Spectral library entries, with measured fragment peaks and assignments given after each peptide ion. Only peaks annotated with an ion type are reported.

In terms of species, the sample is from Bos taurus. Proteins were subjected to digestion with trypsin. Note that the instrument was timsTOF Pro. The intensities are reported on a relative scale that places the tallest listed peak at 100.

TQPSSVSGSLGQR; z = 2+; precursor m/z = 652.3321
212.104 (1%) [b2-H2O]
230.113 (4%) [b2]
458.225 (1%) [int. PSSVS]
528.774 (3%) [y11-H2O^2]
537.782 (100%) [y11^2]
600.297 (5%) [b6]
601.814 (2%) [y12^2]
617.332 (9%) [y6]
643.326 (8%) [precursor-H2O^2]
687.338 (1%) [b7]
704.373 (20%) [y7]
803.438 (6%) [y8]
890.468 (4%) [y9]
977.506 (2%) [y10]
1074.552 (41%) [y11]
Reliability: 99%

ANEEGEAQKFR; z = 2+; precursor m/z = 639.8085
315.131 (24%) [b3]
418.223 (21%) [y7^2]
444.174 (19%) [b4]
538.264 (14%) [y9-H2O^2]
547.266 (44%) [y9^2]
604.289 (43%) [y10^2]
630.804 (41%) [precursor-H2O^2]
631.294 (100%) [precursor-NH3^2]
649.375 (44%) [y5]
818.414 (11%) [y7-NH3]
835.444 (88%) [y7]
Reliability: 98%